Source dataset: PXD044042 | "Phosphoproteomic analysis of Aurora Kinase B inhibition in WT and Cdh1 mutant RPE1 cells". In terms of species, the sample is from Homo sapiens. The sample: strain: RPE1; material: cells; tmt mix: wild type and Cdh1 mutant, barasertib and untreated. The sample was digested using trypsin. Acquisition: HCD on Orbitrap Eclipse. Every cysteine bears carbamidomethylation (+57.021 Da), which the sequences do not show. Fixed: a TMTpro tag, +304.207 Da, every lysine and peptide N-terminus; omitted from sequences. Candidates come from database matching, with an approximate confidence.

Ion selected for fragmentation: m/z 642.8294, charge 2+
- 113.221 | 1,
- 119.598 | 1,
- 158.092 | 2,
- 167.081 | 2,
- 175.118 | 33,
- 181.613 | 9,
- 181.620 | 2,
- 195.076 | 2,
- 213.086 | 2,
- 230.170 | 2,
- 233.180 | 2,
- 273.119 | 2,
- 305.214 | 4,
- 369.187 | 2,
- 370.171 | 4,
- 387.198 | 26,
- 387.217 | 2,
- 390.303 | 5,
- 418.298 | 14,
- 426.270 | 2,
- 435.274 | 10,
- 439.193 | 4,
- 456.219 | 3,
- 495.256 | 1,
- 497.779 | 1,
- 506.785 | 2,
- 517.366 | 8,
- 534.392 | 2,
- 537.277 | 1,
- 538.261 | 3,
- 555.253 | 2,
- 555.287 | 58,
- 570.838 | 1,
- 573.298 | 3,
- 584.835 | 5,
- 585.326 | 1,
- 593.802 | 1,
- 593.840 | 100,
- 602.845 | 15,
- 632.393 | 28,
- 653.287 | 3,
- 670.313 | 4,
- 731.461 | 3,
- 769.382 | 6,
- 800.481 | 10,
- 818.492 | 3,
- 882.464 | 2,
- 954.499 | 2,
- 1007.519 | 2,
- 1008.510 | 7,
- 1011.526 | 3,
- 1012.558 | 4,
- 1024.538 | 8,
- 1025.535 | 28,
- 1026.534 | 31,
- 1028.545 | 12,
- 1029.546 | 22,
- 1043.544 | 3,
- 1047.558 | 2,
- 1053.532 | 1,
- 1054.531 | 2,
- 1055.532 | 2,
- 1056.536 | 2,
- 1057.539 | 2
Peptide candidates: {"LVDVS(ph)PDR": 0.99}
Calculated mass: 1283.6447 Da
Backbone bonds with an ion: 6 of 7
Protein match: G2 and S phase-expressed protein 1 (GTSE1, Q9NYZ3)
Position in protein: 590-597
Organism: Homo sapiens
Precursor neutral mass: 1283.644 Da
Order not fixed by the main ion series: P6-D7
Ions assigned: 158.092 (y1-NH3); 175.118 (y1); 213.086 (internal-PD); 273.119 (y2-NH3); 305.214 (cleaved tag); 369.187 (y3-H2O); 370.171 (y3-NH3); 387.198 (y3); 390.303 (a1); 418.298 (b1); 456.219 (y4-H3PO4); 517.366 (b2); 555.287 (y5-H3PO4); 593.840 (precursor-H3PO4++); 632.393 (b3); 670.313 (y6-H3PO4); 731.461 (b4); 769.382 (y7-H3PO4); 800.481 (b5-H3PO4); 1012.558 (b7-H3PO4)